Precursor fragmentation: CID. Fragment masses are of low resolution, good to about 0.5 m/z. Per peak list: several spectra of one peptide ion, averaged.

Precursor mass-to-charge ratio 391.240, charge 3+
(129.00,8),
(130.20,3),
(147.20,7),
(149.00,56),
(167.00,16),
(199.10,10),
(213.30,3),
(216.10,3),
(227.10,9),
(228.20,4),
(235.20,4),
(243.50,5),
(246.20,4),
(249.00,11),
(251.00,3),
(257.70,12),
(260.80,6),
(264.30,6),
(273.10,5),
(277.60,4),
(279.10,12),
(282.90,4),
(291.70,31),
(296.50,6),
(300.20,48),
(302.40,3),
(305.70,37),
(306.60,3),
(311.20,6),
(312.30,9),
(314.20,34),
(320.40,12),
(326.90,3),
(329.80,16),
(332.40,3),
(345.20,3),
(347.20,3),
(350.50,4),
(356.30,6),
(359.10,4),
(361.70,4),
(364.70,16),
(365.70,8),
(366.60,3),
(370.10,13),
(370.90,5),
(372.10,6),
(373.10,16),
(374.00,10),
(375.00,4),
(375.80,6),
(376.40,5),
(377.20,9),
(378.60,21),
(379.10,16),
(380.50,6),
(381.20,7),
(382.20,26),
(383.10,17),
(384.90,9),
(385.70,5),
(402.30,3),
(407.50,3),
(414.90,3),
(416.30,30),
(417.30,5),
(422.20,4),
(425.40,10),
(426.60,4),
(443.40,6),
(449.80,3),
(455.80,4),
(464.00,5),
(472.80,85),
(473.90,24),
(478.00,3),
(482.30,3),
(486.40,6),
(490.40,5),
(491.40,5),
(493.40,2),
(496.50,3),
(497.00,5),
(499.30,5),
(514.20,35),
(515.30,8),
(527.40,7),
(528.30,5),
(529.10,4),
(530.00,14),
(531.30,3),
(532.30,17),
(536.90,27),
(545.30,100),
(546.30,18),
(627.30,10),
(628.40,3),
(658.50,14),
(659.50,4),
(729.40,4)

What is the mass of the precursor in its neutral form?
Multiplying (m/z − 1.00728) by 3 gives a neutral mass of 1170.698 Da.

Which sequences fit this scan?
VKSQAIEGLVK
Reliability: 0.99

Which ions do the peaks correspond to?
y1 +K = 147.20, y2 +V = 246.20, y4 +GL = 416.30, y5 +E = 545.30, y6 +I = 658.50, y6²⁺ = 329.80, y7 +A = 729.40, y9²⁺ +SQ = 472.80, y10²⁺ +K = 536.90, b4 = 443.40, b5 +A = 514.20, b5²⁺ = 257.70, b6 +I = 627.30, b6²⁺ = 314.20, b7²⁺ +E = 378.60, y4 13C = 417.30, b5 13C = 515.30, y5 13C = 546.30, b6 13C = 628.40, y6 13C = 659.50

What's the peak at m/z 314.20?
The peak at m/z 314.20 is the ion b6²⁺, which here means the first 6 residues (VKSQAI), charge 2+.